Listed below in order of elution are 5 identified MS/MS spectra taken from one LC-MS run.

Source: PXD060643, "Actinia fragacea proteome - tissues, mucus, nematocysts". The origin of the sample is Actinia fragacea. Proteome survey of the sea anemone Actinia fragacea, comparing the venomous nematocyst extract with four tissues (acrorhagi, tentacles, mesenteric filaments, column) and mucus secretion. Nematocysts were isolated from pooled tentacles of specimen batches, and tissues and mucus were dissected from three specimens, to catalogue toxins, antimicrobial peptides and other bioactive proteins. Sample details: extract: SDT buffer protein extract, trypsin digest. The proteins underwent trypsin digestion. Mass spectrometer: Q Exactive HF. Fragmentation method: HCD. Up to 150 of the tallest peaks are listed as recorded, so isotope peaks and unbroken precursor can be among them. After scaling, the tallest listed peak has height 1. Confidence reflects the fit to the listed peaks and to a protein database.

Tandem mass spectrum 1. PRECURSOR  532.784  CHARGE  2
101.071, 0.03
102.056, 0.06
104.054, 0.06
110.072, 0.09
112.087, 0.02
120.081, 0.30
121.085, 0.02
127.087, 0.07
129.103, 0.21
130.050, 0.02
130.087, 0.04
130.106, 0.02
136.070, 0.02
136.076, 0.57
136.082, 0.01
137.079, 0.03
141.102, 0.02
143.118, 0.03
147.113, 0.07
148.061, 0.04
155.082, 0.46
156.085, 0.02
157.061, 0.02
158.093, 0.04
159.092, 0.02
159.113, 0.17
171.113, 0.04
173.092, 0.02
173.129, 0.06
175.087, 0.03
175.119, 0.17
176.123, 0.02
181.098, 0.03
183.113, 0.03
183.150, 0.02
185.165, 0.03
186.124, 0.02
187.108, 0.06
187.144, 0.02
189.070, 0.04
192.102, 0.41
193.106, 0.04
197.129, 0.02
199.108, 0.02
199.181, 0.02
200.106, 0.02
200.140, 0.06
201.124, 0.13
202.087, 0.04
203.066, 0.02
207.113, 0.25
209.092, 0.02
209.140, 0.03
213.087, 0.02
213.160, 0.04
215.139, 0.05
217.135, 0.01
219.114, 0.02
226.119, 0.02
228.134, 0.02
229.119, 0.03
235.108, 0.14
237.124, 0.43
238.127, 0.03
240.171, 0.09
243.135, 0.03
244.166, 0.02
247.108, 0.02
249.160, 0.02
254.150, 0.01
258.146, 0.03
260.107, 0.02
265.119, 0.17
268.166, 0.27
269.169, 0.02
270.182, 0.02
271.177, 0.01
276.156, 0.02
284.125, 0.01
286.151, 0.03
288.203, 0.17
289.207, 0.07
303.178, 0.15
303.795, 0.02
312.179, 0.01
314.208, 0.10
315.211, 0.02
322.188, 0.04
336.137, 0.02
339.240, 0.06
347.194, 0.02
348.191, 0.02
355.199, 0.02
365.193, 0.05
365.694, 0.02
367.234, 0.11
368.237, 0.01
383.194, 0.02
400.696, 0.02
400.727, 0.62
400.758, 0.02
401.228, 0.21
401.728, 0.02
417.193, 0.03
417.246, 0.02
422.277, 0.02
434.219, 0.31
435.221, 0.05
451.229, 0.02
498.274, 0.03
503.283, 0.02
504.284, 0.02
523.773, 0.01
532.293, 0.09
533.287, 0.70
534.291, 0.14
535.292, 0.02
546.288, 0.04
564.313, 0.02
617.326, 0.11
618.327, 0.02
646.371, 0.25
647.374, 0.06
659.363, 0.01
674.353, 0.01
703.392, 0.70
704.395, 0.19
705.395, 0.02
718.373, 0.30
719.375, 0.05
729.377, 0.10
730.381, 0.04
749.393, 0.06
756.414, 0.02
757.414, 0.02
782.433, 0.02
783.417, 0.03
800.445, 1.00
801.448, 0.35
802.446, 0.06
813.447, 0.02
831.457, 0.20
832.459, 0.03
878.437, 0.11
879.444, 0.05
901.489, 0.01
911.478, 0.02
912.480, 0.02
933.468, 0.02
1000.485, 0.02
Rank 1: YTPGIVMGAR
Confidence: confident, 99%
Backbone bonds with an ion: 7 of 9; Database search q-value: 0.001
Marked peaks:
immonium M: 104.054
immonium R-17: 112.087
internal PG-28: 127.087
immonium Y: 136.076
immonium Y isotope: 137.079
internal GI-28: 143.118
internal PG: 155.082
internal PG isotope: 156.085
y1-17: 158.093
internal GI: 171.113
y1: 175.119
y1 isotope: 176.123
internal TP-18: 181.098
internal IV-28: 185.165
internal MG: 189.070
internal TP: 199.108
internal IV: 213.160
a2: 237.124
a2 isotope: 238.127
b2-18: 247.108
internal MGA: 260.107
b2: 265.119
internal PGI: 268.166
internal PGI isotope: 269.169
internal GIV: 270.182
y3-17: 286.151
y3: 303.178
internal PGIV: 367.234
internal PGIV isotope: 368.237
y8^2+: 400.727
y8^2+ isotope: 401.228
y8^2+ 2nd isotope: 401.728
y4-17: 417.193
y4: 434.219
y4 isotope: 435.221
internal PGIVM: 498.274
precursor-18^2+: 523.773
y6: 646.371
y6 isotope: 647.374
y7: 703.392
y7 isotope: 704.395
y7 2nd isotope: 705.395
y8-17: 783.417
y8: 800.445
y8 isotope: 801.448
y8 2nd isotope: 802.446
y9: 901.489

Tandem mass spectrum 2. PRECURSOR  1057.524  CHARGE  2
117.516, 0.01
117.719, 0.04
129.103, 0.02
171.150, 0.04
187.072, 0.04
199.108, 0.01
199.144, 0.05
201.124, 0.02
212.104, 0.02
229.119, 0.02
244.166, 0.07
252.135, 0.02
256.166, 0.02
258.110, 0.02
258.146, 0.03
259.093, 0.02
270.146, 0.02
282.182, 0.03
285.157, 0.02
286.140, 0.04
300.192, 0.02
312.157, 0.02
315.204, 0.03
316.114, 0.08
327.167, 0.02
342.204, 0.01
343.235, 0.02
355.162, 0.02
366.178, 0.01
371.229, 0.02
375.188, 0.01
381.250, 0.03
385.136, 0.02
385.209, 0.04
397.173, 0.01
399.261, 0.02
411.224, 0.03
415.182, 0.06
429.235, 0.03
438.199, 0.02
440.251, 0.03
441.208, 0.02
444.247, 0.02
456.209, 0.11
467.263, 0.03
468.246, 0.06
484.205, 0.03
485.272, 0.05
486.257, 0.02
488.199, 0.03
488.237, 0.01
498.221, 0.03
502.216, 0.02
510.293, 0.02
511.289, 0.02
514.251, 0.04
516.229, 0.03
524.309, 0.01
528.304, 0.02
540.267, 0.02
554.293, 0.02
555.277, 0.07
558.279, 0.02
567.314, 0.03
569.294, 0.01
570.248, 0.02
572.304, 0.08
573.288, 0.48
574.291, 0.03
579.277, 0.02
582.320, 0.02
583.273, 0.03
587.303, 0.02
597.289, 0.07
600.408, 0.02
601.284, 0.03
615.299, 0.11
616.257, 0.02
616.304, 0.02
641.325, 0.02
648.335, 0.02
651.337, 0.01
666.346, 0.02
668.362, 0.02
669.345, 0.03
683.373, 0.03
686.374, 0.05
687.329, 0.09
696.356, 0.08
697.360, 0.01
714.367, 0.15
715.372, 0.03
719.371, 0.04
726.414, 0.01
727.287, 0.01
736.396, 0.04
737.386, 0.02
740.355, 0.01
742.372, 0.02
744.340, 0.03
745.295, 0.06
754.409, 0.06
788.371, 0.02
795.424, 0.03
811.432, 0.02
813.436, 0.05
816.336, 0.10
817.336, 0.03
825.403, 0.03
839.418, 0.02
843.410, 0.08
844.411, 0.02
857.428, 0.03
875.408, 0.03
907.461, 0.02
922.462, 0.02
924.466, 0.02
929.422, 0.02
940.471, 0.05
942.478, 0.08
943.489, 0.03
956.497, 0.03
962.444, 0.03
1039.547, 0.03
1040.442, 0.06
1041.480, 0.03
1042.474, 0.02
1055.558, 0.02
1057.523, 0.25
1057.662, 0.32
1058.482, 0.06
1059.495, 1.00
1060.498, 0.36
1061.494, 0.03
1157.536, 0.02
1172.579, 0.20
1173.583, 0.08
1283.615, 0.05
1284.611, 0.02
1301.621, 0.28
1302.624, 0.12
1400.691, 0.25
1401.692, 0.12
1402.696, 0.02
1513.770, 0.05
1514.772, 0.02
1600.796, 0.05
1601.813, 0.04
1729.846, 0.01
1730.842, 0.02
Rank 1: VVGEESLVEIPSSTDQEAPK
Confidence: probable, 90%
Backbone bonds with an ion: 17 of 19; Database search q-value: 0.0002
Marked peaks:
y1-18: 129.103
a2: 171.150
internal GE: 187.072
b2: 199.144
internal SL: 201.124
internal VE: 229.119
y2: 244.166
b3: 256.166
internal QE: 258.110
internal EE: 259.093
internal SLV-18: 282.182
internal VGE: 286.140
internal SLV: 300.192
y3: 315.204
internal GEE: 316.114
internal LVE: 342.204
b4: 385.209
internal VGEE: 415.182
internal ESLV: 429.235
y4: 444.247
a5: 486.257
internal PSSTD: 488.199
b5: 514.251
y5-18: 554.293
y5-17: 555.277
y5: 572.304
a6: 573.288
a6 isotope: 574.291
b6-18: 583.273
b6: 601.284
internal PSSTDQ: 616.257
a7: 686.374
y6: 687.329
b7-18: 696.356
b7-18 isotope: 697.360
b7: 714.367
b7 isotope: 715.372
y7: 788.371
b8-18: 795.424
b8: 813.436
y8: 875.408
b9-18: 924.466
b9: 942.478
b9 isotope: 943.489
y9: 962.444
y10-18: 1041.480
y10-18 isotope: 1042.474
b10: 1055.558
precursor^2+: 1057.523
y10: 1059.495
y10 isotope: 1060.498
y10 2nd isotope: 1061.494
y11: 1172.579
y11 isotope: 1173.583
y12-18: 1283.615
y12-18 isotope: 1284.611
y12: 1301.621
y12 isotope: 1302.624
y13: 1400.691
y13 isotope: 1401.692
y13 2nd isotope: 1402.696
y14: 1513.770
y14 isotope: 1514.772
y15: 1600.796
y15 isotope: 1601.813
y16: 1729.846
y16 isotope: 1730.842

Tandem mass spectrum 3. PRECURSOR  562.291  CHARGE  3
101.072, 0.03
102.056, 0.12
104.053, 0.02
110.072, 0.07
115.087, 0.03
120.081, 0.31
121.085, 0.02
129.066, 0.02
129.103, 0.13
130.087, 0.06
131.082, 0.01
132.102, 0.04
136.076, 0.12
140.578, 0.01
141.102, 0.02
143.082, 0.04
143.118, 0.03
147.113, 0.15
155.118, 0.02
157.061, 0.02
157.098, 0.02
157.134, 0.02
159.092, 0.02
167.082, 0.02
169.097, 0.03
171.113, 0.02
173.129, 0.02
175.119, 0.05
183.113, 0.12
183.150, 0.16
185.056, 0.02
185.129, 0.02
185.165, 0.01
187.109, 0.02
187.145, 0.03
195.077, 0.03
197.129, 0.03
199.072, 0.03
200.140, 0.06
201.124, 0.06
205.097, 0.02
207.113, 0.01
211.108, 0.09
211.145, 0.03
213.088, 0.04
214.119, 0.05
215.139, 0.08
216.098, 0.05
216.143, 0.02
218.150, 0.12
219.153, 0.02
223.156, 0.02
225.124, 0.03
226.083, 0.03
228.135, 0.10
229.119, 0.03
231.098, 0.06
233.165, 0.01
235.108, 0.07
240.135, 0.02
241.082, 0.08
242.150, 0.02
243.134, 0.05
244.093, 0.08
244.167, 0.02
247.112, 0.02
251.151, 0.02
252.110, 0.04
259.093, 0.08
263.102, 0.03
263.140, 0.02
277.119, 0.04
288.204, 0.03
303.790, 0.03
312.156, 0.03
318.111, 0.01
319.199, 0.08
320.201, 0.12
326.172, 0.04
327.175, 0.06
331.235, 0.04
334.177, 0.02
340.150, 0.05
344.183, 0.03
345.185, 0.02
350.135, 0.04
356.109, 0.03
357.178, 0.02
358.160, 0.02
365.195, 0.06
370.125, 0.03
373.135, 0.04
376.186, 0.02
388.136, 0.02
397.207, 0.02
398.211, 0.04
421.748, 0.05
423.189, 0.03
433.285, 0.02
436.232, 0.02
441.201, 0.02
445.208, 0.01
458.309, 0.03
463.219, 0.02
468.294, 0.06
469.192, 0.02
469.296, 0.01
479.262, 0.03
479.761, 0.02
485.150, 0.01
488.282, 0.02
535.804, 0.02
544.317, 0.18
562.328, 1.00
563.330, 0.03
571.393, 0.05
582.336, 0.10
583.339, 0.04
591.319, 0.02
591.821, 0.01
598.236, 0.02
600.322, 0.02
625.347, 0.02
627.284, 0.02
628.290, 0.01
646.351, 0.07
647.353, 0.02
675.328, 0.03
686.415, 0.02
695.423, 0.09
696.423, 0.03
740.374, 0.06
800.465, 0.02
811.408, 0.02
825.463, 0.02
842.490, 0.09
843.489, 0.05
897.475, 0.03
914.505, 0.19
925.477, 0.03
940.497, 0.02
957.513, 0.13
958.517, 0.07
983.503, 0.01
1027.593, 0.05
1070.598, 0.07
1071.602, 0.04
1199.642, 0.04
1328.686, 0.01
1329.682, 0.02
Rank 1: LNEEELDFLNHLAK
Confidence: confident, 99%
Backbone bonds with an ion: 12 of 13; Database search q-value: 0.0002
Marked peaks:
immonium E: 102.056
immonium H: 110.072
immonium F: 120.081
immonium F isotope: 121.085
y1-18: 129.103
y1-17: 130.087
y1: 147.113
a2: 200.140
y2-17: 201.124
b2-17: 211.108
y2: 218.150
y2 isotope: 219.153
b2: 228.135
y3: 331.235
b3-17: 340.150
b3: 357.178
internal ELD: 358.160
internal LNH: 365.195
internal EEE-18: 370.125
internal NEE: 373.135
internal LDF: 376.186
internal EEE: 388.136
y7^2+: 421.748
internal NHLA: 436.232
y4: 468.294
b4-17: 469.192
y4 isotope: 469.296
y8^2+: 479.262
y8^2+ isotope: 479.761
y9^2+: 535.804
y5: 582.336
y5 isotope: 583.339
y10-18^2+: 591.319
y10-18^2+ isotope: 591.821
b5-17: 598.236
y10^2+: 600.322
y6: 695.423
y6 isotope: 696.423
y7-17: 825.463
y7: 842.490
y7 isotope: 843.489
y8-17: 940.497
y8: 957.513
y8 isotope: 958.517
y9: 1070.598
y9 isotope: 1071.602
y10: 1199.642
y11: 1328.686
y11 isotope: 1329.682

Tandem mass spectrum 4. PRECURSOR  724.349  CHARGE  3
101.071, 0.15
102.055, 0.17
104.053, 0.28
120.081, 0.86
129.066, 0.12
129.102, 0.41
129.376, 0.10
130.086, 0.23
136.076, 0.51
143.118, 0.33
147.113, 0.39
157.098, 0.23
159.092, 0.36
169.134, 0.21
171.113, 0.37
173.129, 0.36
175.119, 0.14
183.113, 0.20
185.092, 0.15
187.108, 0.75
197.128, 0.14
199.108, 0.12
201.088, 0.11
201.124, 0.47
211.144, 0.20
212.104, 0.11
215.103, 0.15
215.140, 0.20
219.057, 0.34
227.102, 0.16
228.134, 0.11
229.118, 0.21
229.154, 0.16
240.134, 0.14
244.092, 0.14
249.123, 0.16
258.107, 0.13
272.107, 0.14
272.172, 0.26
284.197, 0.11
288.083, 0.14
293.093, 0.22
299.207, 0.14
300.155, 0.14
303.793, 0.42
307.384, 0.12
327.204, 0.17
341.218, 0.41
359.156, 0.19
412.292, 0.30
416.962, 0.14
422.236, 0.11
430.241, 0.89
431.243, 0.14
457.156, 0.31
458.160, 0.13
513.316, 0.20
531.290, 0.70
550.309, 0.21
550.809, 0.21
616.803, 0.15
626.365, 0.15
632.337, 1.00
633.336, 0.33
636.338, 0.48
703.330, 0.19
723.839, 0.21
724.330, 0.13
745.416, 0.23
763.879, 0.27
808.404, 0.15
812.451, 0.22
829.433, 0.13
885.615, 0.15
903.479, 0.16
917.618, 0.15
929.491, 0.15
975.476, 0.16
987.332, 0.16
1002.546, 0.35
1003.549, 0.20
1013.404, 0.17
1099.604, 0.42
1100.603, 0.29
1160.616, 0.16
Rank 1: GLLGVWNDDPEDDLTTPTGR
Confidence: confident, 99%
Backbone bonds with an ion: 10 of 19; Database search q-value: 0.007
Marked peaks:
immonium E: 102.055
a2: 143.118
immonium W: 159.092
b2: 171.113
y1: 175.119
b3: 284.197
internal TTP: 300.155
b4: 341.218
y4: 430.241
y4 isotope: 431.243
internal DDPE: 457.156
internal DDPE isotope: 458.160
y5: 531.290
b6: 626.365
y6: 632.337
y6 isotope: 633.336
y7: 745.416
y9: 975.476

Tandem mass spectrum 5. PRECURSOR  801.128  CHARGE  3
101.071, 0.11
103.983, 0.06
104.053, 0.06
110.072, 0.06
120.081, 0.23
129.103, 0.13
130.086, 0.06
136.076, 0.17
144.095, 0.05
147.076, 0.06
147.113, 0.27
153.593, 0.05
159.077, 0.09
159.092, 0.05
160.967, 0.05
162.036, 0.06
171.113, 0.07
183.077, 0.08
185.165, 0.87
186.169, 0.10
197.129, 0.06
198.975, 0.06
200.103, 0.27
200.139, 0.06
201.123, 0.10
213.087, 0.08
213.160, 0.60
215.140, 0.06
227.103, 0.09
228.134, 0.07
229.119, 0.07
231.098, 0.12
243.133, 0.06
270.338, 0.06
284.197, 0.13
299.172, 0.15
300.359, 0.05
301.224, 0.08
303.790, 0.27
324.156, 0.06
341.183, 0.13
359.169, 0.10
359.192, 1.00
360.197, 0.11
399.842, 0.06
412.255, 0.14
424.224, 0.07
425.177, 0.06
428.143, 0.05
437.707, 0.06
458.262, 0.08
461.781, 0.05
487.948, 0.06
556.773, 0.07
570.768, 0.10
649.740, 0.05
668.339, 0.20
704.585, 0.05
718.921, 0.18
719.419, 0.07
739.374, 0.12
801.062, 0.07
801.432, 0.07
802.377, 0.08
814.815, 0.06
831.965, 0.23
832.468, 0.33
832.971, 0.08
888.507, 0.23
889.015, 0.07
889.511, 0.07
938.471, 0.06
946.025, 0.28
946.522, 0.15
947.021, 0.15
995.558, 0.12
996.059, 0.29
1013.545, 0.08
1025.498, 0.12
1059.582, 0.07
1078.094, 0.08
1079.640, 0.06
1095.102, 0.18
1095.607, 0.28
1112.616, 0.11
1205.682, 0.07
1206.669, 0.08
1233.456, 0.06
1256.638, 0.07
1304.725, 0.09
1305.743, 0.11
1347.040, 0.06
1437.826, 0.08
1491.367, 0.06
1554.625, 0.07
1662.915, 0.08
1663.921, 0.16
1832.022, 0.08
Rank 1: LVAQVDLPEPVKVDVLEVVPDK
Confidence: confident, 99%
Backbone bonds with an ion: 12 of 21; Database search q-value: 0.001
Marked peaks:
immonium Q: 101.071
y1-18: 129.103
y1-17: 130.086
y1: 147.113
internal VA: 171.113
a2: 185.165
a2 isotope: 186.169
internal PV: 197.129
internal AQ: 200.103
internal QV-28: 200.139
internal DL-28: 201.123
internal PD: 213.087
b2: 213.160
internal LE-28: 215.140
internal PE: 227.103
internal QV: 228.134
internal DL: 229.119
internal LE: 243.133
b3: 284.197
internal VAQ: 299.172
internal PEP: 324.156
y3-18: 341.183
y3: 359.192
y3 isotope: 360.197
b4: 412.255
y4: 458.262
y13^2+: 718.921
y13^2+ isotope: 719.419
y15^2+: 831.965
y15^2+ isotope: 832.468
y15^2+ 2nd isotope: 832.971
y16^2+: 888.507
y16^2+ isotope: 889.015
y16^2+ 2nd isotope: 889.511
y17^2+: 946.025
y17^2+ isotope: 946.522
y17^2+ 2nd isotope: 947.021
y18^2+: 995.558
y9: 1013.545
y19^2+: 1059.582
y20^2+: 1095.102
y10-17: 1095.607
y10: 1112.616
y15: 1662.915